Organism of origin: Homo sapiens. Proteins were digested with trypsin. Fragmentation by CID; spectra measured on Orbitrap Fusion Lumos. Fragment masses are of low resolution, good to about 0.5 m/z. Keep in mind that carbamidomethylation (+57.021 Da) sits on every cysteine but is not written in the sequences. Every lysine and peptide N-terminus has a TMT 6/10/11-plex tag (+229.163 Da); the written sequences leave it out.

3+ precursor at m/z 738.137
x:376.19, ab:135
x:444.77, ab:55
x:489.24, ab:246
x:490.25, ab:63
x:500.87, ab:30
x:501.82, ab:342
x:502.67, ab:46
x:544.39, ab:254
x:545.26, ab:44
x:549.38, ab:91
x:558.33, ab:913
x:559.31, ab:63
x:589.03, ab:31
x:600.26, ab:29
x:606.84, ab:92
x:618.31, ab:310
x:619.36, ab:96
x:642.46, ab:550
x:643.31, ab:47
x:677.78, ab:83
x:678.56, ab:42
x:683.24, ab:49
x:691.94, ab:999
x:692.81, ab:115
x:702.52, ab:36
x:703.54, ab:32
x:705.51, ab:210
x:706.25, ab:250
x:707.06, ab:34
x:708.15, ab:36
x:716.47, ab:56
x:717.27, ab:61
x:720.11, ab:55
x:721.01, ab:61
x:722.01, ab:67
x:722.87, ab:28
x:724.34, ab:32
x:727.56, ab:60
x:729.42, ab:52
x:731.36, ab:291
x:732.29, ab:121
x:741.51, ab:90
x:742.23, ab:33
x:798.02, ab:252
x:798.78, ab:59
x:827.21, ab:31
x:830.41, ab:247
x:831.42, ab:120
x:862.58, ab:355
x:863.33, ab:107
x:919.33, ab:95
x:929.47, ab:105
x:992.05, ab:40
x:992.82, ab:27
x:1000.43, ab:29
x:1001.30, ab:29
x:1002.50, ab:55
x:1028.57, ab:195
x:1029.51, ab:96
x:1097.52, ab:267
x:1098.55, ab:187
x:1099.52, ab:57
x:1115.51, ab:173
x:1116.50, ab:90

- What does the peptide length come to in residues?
  The peptide has 14 residues.

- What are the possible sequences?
  1. TKAENIPAVVIEIK (99%)

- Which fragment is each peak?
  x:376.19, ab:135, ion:y1
x:444.77, ab:55, ion:b4^2+
x:489.24, ab:246, ion:y2
x:490.25, ab:63, ion:y2 isotope
x:500.87, ab:30, ion:y7^2+
x:501.82, ab:342, ion:b5^2+
x:502.67, ab:46, ion:n/a
x:544.39, ab:254, ion:n/a
x:545.26, ab:44, ion:n/a
x:549.38, ab:91, ion:y8^2+
x:558.33, ab:913, ion:b6^2+
x:559.31, ab:63, ion:n/a
x:589.03, ab:31, ion:n/a
x:600.26, ab:29, ion:y3-H2O
x:606.84, ab:92, ion:b7^2+
x:618.31, ab:310, ion:y3
x:619.36, ab:96, ion:y3 isotope
x:642.46, ab:550, ion:b8^2+
x:643.31, ab:47, ion:n/a
x:677.78, ab:83, ion:n/a
x:678.56, ab:42, ion:n/a
x:683.24, ab:49, ion:n/a
x:691.94, ab:999, ion:b9^2+
x:692.81, ab:115, ion:n/a
x:702.52, ab:36, ion:n/a
x:703.54, ab:32, ion:n/a
x:705.51, ab:210, ion:n/a
x:706.25, ab:250, ion:n/a
x:707.06, ab:34, ion:n/a
x:708.15, ab:36, ion:n/a
x:716.47, ab:56, ion:n/a
x:717.27, ab:61, ion:n/a
x:720.11, ab:55, ion:n/a
x:721.01, ab:61, ion:n/a
x:722.01, ab:67, ion:n/a
x:722.87, ab:28, ion:n/a
x:724.34, ab:32, ion:n/a
x:727.56, ab:60, ion:y11^2+
x:729.42, ab:52, ion:n/a
x:731.36, ab:291, ion:y4
x:732.29, ab:121, ion:y4 isotope
x:741.51, ab:90, ion:b10^2+
x:742.23, ab:33, ion:n/a
x:798.02, ab:252, ion:b11^2+
x:798.78, ab:59, ion:n/a
x:827.21, ab:31, ion:n/a
x:830.41, ab:247, ion:y5
x:831.42, ab:120, ion:y5 isotope
x:862.58, ab:355, ion:b12^2+
x:863.33, ab:107, ion:n/a
x:919.33, ab:95, ion:b13^2+
x:929.47, ab:105, ion:y6
x:992.05, ab:40, ion:n/a
x:992.82, ab:27, ion:n/a
x:1000.43, ab:29, ion:n/a
x:1001.30, ab:29, ion:n/a
x:1002.50, ab:55, ion:b5
x:1028.57, ab:195, ion:n/a
x:1029.51, ab:96, ion:n/a
x:1097.52, ab:267, ion:y8 or b6-H2O
x:1098.55, ab:187, ion:n/a
x:1099.52, ab:57, ion:n/a
x:1115.51, ab:173, ion:b6
x:1116.50, ab:90, ion:b6 isotope

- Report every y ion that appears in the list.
  y1, y2, y3, y4, y5, y6, y7, y8 and y11.

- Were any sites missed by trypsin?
  1 missed: after K2.

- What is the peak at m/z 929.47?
  The ion y6 gives the peak at m/z 929.47; it corresponds to the last 6 residues (VVIEIK), charge 1+.

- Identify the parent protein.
  Proton-coupled zinc antiporter SLC30A1 (SLC30A1, Q9Y6M5), residues 483 to 496.